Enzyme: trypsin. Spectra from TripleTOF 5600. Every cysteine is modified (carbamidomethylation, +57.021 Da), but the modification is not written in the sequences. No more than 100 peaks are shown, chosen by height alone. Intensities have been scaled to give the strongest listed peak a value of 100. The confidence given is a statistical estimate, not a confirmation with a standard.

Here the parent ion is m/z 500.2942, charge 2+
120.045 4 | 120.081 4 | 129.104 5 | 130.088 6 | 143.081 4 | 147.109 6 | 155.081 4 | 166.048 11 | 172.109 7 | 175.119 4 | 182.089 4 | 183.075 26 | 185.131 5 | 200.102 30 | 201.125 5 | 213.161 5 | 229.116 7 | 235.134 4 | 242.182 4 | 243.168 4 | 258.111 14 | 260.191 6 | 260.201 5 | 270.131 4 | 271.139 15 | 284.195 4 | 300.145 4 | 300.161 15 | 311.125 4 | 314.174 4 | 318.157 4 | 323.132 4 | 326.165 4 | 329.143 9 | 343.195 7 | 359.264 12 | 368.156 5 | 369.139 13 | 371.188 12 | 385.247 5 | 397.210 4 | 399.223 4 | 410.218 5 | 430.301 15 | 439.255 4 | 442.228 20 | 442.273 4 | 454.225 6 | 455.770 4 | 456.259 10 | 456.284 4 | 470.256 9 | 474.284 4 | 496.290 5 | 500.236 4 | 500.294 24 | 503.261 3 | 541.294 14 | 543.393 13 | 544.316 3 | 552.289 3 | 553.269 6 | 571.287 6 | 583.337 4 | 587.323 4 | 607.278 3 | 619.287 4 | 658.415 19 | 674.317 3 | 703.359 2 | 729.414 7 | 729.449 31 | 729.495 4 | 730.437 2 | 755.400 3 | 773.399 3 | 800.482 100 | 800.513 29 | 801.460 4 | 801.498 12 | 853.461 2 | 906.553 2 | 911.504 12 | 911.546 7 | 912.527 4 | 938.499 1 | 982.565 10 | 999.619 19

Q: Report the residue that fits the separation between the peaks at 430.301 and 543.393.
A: The distance between the peaks is 113.092, which fits the residue mass of leucine or isoleucine (L/I), 113.084.

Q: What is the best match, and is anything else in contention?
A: AQAADIAVLK (99%)

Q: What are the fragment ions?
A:
y8 800.482
y7 729.449
b2 200.102
b2-NH3 183.075
p²⁺ 500.294
y6 658.415
b3 271.139
y4 430.301
int. AAD 258.111
y5 543.393
y9-NH3 911.504
int. AADI 371.188
y3 359.264
y8 isotope 801.498
y9-NH3²⁺ 456.259
a2 172.109
int. DI 229.116
b6-NH3 553.269
y1-NH3 130.088
y1 147.109
int. VL 213.161
y2 260.201
y1-H2O 129.104
int. DI-CO 201.125
int. IA 185.131
int. AA 143.081
int. IAV 284.195
y9-H2O²⁺ 455.770
b2-H2O 182.089
int. DIAV 399.223
y2-H2O 242.182
y2-NH3 243.168
b6-H2O 552.289
b9 853.461

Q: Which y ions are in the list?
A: y1, y2, y3, y4, y5, y6, y7 and y8.

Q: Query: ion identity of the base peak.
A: Ion y8 is the peak at m/z 800.482: the last 8 residues (AADIAVLK), charge 1+.